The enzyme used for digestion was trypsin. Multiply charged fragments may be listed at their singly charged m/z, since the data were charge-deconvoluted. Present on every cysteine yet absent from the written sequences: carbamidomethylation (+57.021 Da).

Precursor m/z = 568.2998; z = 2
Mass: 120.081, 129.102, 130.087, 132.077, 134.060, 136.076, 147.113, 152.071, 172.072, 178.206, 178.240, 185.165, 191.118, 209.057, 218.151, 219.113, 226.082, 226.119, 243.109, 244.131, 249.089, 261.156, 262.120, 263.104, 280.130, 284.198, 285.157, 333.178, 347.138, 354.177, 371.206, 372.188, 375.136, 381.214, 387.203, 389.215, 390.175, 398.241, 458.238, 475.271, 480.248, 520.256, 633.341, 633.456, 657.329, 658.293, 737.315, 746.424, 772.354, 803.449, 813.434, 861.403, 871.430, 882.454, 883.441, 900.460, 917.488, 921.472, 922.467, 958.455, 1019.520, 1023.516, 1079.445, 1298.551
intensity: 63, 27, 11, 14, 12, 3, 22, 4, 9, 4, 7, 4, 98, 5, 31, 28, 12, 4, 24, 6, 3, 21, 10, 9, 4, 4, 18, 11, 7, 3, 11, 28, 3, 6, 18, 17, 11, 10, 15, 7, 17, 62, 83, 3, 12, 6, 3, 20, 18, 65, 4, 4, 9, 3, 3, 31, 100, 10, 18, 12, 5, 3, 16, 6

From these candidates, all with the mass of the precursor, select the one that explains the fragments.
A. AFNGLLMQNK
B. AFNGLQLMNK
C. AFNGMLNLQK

A fits best. Ion types: b and y; matched: 10 for A, 8 for B and 6 for C.

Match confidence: 0.99
Assignments:
mz,ion
917.488,y(8)+
191.118,a(2)+
633.341,y(5)+
803.449,y(7)+
120.081,immonium F
520.256,y(4)+
900.460,y(8)-NH3+
372.188,y(3)-NH3+
219.113,b(2)+
129.102,y(1)-H2O+
243.109,internal QN
147.113,y(1)+
261.156,y(2)+
746.424,y(6)+
285.157,internal NGL
389.215,y(3)+
130.087,y(1)-NH3+
371.206,y(3)-H2O+
390.175,b(4)+
262.120,internal FN
398.241,internal NGLL
172.072,internal NG
244.131,y(2)-NH3+
284.198,internal GLL